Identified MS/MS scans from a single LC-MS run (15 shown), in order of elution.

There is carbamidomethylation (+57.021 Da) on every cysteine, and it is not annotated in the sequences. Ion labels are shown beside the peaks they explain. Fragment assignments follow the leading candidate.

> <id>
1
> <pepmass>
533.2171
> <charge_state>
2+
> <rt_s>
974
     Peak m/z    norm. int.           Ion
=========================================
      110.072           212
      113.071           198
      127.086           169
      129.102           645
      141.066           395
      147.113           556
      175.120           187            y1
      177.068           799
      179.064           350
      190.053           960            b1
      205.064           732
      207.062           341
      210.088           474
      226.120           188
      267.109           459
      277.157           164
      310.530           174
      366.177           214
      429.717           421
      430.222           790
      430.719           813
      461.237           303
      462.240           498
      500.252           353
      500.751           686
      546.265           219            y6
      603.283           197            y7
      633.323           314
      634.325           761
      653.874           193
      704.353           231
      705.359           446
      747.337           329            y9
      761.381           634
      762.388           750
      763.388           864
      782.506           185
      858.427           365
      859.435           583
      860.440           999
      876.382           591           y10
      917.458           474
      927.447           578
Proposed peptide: [Acetyl]-M[Oxidation]EGSGGGAGER
Match probability: 90%
Error: +0.3 ppm
Matched intensity: 13%
From protein: Solute carrier family 15 member 4 (SLC15A4, Q8N697)
Looks chimeric with: M[Oxidation]GPGATAGGAEK, 2+, precursor 531.75. Ions: y1 147.113, b2 205.064, y5 461.237, y7 633.323, y8 704.353, y9 761.381, y10 858.427

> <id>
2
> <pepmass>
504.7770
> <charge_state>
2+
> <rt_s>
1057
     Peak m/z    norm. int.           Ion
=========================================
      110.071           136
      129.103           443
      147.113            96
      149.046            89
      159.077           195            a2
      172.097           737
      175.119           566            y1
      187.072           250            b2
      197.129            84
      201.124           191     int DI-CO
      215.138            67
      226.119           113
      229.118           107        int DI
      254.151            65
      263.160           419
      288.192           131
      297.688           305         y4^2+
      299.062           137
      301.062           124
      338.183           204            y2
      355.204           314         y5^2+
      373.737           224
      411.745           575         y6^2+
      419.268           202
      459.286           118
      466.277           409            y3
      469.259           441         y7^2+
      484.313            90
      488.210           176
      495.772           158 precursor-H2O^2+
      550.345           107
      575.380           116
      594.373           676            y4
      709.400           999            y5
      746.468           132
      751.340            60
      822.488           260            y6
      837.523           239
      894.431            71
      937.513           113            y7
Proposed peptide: ADIDKKYR
Match probability: 99%
Error: -0.5 ppm
Matched intensity: 58%
From protein: Lysosome-associated membrane glycoprotein 1 (LAMP1, P11279)

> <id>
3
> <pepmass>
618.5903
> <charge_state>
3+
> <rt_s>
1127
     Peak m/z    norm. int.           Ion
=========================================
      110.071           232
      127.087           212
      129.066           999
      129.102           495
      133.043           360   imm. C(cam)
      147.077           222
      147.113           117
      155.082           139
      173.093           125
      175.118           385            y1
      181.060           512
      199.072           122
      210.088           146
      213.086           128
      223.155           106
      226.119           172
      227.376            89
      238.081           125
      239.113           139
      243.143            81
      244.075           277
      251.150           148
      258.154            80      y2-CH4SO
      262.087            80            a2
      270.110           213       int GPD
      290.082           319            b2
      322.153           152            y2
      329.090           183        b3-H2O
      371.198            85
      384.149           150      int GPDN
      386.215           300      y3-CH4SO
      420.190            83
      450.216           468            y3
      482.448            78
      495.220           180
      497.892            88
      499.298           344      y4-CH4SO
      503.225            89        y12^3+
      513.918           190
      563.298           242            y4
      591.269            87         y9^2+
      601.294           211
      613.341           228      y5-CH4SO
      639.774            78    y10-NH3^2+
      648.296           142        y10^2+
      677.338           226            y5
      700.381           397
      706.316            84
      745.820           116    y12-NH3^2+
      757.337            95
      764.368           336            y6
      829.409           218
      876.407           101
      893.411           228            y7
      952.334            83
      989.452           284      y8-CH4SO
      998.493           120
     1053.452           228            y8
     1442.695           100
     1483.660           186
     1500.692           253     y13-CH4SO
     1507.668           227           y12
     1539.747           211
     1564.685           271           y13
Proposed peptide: ECGPDNKCESNLQM[Oxidation]R
Match probability: 99%
Error: -0.6 ppm
Matched intensity: 46%
From protein: Integrin alpha-3 (ITGA3, P26006)

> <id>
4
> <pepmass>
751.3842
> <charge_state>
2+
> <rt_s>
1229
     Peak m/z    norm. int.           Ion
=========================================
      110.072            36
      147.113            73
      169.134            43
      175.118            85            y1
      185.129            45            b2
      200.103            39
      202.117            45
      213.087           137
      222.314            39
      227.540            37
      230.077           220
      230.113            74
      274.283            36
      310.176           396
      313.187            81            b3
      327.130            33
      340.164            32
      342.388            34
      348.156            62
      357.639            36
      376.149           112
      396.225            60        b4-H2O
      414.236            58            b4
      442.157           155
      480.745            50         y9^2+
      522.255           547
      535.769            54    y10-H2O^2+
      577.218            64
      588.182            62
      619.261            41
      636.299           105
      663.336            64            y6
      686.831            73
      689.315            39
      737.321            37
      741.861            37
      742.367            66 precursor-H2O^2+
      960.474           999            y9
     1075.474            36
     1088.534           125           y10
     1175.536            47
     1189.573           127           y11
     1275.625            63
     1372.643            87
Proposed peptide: IAQTQPAESNSISR
Match probability: 90%
Error: +0.4 ppm
Matched intensity: 39%
From protein: Band 4.1-like protein 4A (EPB41L4A, Q9HCS5)

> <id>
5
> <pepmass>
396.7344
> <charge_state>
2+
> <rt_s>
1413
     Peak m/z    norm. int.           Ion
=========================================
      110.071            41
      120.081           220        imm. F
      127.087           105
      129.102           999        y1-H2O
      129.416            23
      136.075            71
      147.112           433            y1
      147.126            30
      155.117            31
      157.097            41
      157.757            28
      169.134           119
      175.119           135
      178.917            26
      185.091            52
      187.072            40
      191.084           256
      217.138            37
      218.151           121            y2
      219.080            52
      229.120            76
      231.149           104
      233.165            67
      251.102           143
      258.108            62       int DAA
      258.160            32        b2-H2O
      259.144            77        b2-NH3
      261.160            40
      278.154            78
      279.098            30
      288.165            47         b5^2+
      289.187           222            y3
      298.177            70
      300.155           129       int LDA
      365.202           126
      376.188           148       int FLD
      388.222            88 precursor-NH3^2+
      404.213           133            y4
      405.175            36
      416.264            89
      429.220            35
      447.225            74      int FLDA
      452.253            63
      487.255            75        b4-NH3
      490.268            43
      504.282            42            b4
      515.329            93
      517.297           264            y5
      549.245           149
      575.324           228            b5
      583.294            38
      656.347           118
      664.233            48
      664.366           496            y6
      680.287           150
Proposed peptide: KFLDAAK
Match probability: 98%
Error: +0.1 ppm
Matched intensity: 59%

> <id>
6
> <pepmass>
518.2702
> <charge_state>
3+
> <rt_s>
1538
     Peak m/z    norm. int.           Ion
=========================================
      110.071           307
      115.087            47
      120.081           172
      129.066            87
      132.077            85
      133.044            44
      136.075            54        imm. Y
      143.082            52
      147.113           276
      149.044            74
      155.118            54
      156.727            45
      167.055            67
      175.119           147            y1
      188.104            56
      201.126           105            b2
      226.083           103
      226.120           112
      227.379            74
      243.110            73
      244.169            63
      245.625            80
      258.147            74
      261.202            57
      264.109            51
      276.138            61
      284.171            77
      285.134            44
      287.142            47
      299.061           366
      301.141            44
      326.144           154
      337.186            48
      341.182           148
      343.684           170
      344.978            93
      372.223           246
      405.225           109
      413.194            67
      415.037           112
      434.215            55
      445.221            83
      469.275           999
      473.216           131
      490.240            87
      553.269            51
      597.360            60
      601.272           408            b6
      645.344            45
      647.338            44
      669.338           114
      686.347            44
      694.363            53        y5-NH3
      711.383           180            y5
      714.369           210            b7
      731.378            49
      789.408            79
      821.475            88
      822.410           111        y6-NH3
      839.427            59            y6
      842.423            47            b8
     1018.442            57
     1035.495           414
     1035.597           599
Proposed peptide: LSEPSSLQYLPYR
Match probability: 90%
Error: -2.9 ppm
Matched intensity: 17%
From protein: 3-hydroxy-3-methylglutaryl-coenzyme A reductase (HMGCR, P04035)

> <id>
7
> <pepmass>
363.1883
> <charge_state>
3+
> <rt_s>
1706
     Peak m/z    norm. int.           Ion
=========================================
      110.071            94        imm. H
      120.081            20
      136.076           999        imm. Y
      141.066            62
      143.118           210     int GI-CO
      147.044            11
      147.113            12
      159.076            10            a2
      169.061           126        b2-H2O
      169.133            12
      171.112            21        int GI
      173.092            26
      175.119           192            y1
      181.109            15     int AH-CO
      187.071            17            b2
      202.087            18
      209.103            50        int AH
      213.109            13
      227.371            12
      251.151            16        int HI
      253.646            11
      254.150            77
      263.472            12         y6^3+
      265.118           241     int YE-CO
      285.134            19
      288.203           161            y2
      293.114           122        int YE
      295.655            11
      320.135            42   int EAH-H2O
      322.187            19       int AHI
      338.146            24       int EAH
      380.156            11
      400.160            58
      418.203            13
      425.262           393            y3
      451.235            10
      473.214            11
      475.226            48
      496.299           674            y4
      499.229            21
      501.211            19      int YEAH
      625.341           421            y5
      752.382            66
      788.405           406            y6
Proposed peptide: EGIYEAHIR
Match probability: 99%
Error: -2.5 ppm
Matched intensity: 89%
From protein: H(+)/Cl(-) exchange transporter 3 (CLCN3, P51790)

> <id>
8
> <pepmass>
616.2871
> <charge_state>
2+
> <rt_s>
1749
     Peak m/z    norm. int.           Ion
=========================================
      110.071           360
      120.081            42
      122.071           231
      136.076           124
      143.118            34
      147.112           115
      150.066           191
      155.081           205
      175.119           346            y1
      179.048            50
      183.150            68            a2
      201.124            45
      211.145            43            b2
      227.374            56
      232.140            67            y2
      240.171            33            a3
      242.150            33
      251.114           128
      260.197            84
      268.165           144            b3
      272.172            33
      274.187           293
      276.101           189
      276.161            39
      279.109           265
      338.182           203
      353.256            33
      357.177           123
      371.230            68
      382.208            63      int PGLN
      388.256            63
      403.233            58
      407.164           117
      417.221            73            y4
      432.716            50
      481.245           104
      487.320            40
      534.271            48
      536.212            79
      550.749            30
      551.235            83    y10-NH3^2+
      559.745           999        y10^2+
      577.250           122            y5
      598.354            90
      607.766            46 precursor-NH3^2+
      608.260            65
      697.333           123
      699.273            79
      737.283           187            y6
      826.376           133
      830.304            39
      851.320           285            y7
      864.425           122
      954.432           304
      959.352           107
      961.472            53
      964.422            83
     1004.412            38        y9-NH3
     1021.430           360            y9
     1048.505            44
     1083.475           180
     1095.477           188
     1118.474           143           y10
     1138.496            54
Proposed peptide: IPGLNCCGQGR
Match probability: 99%
Error: -0.1 ppm
Matched intensity: 37%
From protein: Phospholipase D1 (PLD1, Q13393)

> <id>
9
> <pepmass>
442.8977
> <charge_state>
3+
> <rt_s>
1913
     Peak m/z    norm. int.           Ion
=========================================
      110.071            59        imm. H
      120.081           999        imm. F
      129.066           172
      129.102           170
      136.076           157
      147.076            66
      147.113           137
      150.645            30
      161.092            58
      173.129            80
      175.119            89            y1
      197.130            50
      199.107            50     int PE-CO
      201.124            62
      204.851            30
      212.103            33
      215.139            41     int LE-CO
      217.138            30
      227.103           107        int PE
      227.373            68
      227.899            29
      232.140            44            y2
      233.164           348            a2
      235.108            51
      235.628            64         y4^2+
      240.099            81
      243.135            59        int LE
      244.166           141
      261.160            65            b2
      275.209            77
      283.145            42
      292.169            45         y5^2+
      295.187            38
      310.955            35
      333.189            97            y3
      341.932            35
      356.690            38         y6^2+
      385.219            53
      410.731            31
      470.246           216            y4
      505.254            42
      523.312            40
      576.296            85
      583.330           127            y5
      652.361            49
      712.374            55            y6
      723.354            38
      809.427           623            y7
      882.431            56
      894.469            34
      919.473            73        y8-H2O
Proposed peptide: FLEQPEIHTGR
Match probability: 99%
Error: -1.2 ppm
Matched intensity: 60%
From protein: Zinc transporter 6 (SLC30A6, Q6NXT4)

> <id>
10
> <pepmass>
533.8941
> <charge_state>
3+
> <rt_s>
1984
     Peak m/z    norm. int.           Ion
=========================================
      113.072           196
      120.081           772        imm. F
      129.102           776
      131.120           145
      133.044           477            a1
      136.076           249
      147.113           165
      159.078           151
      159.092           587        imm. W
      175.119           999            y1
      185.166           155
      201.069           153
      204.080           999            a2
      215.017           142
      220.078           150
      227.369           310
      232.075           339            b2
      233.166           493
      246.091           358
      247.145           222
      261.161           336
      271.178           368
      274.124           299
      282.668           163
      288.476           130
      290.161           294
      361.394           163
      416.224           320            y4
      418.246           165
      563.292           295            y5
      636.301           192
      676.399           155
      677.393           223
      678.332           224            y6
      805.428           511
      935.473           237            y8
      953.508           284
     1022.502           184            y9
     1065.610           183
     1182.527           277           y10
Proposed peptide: CAWCSKEDFGSPR
Match probability: 99%
Error: -0.1 ppm
Matched intensity: 44%
From protein: Integrin beta-5 (ITGB5, P18084)

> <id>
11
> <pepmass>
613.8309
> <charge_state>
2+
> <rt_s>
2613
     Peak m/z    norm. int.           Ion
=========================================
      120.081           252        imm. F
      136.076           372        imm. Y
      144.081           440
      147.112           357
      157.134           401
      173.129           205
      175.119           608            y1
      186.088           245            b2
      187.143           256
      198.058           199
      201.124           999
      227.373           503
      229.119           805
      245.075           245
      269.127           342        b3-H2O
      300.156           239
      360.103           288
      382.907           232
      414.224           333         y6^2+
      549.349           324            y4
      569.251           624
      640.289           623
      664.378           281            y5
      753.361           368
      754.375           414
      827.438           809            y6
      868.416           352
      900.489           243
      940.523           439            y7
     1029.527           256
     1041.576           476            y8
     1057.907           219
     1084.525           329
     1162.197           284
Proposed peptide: NATIYDKVFR
Match probability: 99%
Error: +1.4 ppm
Matched intensity: 34%
From protein: Phospholipase D1 (PLD1, Q13393)

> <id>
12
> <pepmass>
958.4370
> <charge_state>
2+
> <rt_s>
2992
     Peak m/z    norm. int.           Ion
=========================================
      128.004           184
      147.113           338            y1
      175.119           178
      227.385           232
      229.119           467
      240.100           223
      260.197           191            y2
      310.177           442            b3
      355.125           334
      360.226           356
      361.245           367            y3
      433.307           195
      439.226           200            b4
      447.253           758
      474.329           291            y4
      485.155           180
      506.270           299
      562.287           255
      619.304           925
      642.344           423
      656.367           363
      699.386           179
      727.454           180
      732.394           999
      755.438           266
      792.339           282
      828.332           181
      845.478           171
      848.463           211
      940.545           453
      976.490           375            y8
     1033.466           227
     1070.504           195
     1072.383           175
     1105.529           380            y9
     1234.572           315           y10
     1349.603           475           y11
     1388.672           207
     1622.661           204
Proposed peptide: [Gln->pyro-Glu]-QVVEQDEEEDEELTLK
Match probability: 99%
Error: +0.6 ppm
Matched intensity: 27%
From protein: Presenilin-1 (PSEN1, P49768)

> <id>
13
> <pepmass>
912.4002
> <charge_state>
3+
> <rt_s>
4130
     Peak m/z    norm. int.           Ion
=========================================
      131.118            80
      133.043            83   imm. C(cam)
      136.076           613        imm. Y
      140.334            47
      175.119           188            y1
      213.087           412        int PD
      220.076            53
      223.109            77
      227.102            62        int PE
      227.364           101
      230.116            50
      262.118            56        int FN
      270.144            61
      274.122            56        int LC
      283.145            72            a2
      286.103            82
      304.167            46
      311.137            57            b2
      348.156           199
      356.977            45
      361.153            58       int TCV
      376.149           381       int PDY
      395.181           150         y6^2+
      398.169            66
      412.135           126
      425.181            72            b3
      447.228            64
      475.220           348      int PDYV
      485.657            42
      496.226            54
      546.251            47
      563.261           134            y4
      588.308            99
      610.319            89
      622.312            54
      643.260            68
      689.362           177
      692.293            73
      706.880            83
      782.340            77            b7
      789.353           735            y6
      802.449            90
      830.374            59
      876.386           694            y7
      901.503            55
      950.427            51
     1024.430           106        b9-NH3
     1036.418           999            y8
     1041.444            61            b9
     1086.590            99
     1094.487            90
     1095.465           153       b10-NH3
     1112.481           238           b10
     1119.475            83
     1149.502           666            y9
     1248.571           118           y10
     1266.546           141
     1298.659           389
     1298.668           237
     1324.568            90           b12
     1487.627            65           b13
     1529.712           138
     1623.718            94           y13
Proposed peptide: YFNAGQTCVAPDYVLCSPEMQER
Match probability: 99%
Error: -1.4 ppm
Matched intensity: 67%

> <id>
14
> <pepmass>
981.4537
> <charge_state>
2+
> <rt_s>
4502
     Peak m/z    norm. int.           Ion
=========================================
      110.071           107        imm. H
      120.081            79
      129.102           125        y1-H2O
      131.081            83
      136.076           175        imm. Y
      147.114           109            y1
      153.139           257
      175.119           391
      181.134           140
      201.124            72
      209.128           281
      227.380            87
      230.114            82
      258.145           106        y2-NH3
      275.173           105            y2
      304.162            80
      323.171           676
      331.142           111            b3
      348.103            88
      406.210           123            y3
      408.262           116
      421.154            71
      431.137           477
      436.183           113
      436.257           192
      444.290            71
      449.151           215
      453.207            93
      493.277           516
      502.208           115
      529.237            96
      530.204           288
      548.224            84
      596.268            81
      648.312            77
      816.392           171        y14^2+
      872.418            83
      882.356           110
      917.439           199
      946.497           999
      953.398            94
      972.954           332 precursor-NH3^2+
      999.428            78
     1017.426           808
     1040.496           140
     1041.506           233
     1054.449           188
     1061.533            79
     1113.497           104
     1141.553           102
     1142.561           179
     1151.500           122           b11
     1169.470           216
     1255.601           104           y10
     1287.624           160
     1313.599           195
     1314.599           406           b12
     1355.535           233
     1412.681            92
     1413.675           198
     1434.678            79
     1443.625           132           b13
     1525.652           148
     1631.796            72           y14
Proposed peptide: MAQPAHASDEIYEIMQK
Match probability: 99%
Error: -4.8 ppm
Matched intensity: 19%
From protein: Platelet-derived growth factor receptor beta (PDGFRB, P09619)
Looks chimeric with: ERNEFPEDPEFEAVVR, 2+, precursor 981.96. Ions: y1 175.119, b4 529.237, y8 946.497, b8 1017.426, y9 1061.533, y11 1287.624

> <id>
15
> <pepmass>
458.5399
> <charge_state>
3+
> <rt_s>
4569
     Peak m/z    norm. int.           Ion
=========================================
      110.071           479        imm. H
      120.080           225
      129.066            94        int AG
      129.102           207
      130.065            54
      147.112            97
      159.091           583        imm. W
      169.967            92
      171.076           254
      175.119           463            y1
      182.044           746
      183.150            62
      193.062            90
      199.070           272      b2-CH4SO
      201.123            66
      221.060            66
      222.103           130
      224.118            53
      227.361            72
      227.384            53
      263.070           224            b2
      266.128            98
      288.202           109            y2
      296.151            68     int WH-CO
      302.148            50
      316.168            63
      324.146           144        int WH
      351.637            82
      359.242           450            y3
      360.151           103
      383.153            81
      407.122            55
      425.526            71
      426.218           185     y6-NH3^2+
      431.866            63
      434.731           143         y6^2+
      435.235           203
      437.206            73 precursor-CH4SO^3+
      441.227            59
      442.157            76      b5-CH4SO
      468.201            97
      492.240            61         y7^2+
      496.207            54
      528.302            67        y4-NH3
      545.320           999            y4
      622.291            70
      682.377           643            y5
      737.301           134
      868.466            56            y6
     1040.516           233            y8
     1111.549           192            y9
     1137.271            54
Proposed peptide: DM[Oxidation]AGDWHWALR
Match probability: 99%
Error: -0.3 ppm
Matched intensity: 61%
From protein: Protein spinster homolog 1 (SPNS1, Q9H2V7)

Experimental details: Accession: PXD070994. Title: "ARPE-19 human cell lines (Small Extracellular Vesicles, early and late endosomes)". Organism: Homo sapiens. Digest: trypsin. Mass spectrometer used: Q Exactive HF.